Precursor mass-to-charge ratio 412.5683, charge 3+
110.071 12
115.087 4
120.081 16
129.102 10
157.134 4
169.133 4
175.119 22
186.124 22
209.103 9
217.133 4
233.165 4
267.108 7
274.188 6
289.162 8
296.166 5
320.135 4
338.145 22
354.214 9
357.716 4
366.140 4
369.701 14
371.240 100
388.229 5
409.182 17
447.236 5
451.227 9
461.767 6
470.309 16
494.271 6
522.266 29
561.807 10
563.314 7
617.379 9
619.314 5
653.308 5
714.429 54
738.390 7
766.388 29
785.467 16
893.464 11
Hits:
#1 IAEHAPFVPVR - 99%
Modifications: none
Precursor mass error: +0.7 ppm
Explained intensity: 83%
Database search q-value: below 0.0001
Observed mass: 1234.683 Da
Residues the ladder does not order: A2-E3
Interpreted peaks:
y1: 175.119
y2: 274.188
y3: 371.240
y3++: 186.124
y4: 470.309
y5: 617.379
y6: 714.429
y6++: 357.716
y7: 785.467
y8++: 461.767
y10++: 561.807
b4: 451.227
b5: 522.266
b6: 619.314
b7: 766.388
y3-NH3: 354.214
a2: 157.134
a5: 494.271
a7: 738.390
internal HA: 209.103
internal EH: 267.108
internal AEH-H2O: 320.135
internal AEH: 338.145
internal AEHA: 409.182
immonium H: 110.071
immonium F: 120.081

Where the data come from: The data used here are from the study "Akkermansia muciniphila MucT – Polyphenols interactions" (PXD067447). Sample source (organism): Akkermansia muciniphila ATCC BAA-835. Experimental condition: strain: MucT (ATCC BAA-835); material: cells; medium: basal medium; treatment: vehicle control; time: 21 h. Digested with trypsin. Spectra from Orbitrap Exploris 480, fragmentation method HCD.